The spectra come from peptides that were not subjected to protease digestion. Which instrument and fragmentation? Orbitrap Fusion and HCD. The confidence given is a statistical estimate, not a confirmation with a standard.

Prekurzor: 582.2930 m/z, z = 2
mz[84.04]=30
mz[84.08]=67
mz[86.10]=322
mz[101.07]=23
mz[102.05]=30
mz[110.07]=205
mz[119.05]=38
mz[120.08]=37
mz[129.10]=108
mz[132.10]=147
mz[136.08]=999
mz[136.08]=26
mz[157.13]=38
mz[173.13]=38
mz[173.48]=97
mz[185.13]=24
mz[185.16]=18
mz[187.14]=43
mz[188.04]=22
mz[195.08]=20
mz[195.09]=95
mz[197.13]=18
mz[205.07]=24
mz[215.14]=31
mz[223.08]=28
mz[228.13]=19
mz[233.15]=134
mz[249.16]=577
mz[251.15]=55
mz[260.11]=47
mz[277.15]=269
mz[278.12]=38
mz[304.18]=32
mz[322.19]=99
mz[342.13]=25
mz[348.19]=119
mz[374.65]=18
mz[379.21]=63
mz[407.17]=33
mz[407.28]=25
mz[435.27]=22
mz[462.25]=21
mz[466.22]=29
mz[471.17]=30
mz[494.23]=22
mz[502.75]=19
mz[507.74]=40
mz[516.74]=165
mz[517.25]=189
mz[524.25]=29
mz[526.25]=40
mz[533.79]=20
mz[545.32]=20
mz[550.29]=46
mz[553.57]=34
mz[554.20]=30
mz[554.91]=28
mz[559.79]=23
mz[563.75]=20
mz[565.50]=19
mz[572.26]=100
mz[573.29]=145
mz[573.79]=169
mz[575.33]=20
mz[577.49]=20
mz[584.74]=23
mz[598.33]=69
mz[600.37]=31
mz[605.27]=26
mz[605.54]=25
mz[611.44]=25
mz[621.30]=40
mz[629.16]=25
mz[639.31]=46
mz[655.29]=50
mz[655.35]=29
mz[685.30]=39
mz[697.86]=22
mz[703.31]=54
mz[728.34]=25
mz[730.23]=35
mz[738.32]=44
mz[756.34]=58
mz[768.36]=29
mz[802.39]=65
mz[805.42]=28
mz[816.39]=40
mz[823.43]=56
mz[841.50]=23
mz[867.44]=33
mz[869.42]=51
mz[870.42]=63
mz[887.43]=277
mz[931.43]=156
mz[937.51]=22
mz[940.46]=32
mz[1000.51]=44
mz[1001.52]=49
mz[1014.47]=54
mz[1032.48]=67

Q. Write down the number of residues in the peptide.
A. 10 residues.

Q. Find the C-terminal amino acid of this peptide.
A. Leucine or isoleucine, written L/I.

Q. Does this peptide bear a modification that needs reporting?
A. Yes, it has oxidation on M7.

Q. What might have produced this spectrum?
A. YLAIHGM[Oxidation]ETL
Certainty: secure, 99%
Next best: none

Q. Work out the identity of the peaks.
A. 84.04 is imm(E-18), 86.10 is imm(L/I), 102.05 is imm(E), 110.07 is imm(H), 132.10 is y1, 136.08 is imm(Y), 157.13 is int LA-28, 185.13 is int LA, 195.09 is int HG, 205.07 is int GM[Oxidation], 215.14 is y2-18, 233.15 is y2, 249.16 is a2, 251.15 is int IH, 277.15 is b2, 322.19 is int AIH, 348.19 is b3, 379.21 is int AIHG, 435.27 is int LAIH, 466.22 is b8(2+), 471.17 is int HGM[Oxidation]E, 507.74 is b9-18(2+), 516.74 is b9(2+), 517.25 is b9(2+) isotope, 573.29 is p-18(2+), 573.79 is p-18(2+) isotope, 598.33 is b5, 639.31 is y6-64, 655.35 is b6, 685.30 is y6-18, 703.31 is y6, 802.39 is b7, 816.39 is y7, 823.43 is y8-64, 867.44 is b8-64, 869.42 is y8-18, 887.43 is y8, 931.43 is b8, 1000.51 is y9, 1001.52 is y9 isotope, 1014.47 is b9-18, 1032.48 is b9

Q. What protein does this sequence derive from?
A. Zinc finger protein 346 (ZNF346, Q9UL40), residues 104 to 113.

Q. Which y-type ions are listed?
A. y1, y2, y6, y7, y8 and y9.

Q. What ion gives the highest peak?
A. m/z 136.08 is labelled imm(Y), which refers to the immonium ion of tyrosine.